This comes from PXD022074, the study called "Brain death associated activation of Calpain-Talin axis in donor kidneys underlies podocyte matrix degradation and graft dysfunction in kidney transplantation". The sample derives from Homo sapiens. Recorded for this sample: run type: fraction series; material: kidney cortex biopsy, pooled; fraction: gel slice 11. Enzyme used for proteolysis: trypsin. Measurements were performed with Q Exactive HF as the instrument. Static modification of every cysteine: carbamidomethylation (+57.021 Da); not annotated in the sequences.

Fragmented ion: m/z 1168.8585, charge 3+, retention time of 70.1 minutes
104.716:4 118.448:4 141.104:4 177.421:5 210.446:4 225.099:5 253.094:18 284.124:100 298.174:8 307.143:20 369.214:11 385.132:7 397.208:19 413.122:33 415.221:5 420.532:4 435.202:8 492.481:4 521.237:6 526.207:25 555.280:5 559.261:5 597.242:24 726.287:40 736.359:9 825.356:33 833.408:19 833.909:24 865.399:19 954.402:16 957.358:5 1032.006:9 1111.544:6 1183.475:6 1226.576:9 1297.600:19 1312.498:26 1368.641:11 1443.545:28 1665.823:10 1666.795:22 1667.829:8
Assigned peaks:
m/z 225.099: a2+
m/z 253.094: b2+
m/z 284.124: internal PAD
m/z 298.174: internal LPS
m/z 307.143: y2+
m/z 369.214: internal PSLA
m/z 385.132: a3+
m/z 397.208: internal PADL
m/z 413.122: b3+
m/z 521.237: y4+
m/z 526.207: b4+
m/z 597.242: b5+
m/z 726.287: b6+
m/z 736.359: y6+
m/z 825.356: b7+
m/z 833.408: y15++
m/z 833.909: y15++ iso1
m/z 865.399: y7+
m/z 954.402: b8+
m/z 1111.544: y9+
m/z 1183.475: b10+
m/z 1226.576: y10+
m/z 1297.600: y11+
m/z 1312.498: b11+
m/z 1368.641: y12+
m/z 1443.545: b12+
m/z 1665.823: y15+
Shortlist:
#1 (fo)-SHCIAEVENDEMPADLPSLAADFVESKDVCK 90%
Error: +0.2 ppm
Explained intensity: 85%
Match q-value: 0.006
From protein: Albumin (ALB, P02768)
Residues: 311-341
Organism: Homo sapiens
Precursor neutral mass: 3503.554 Da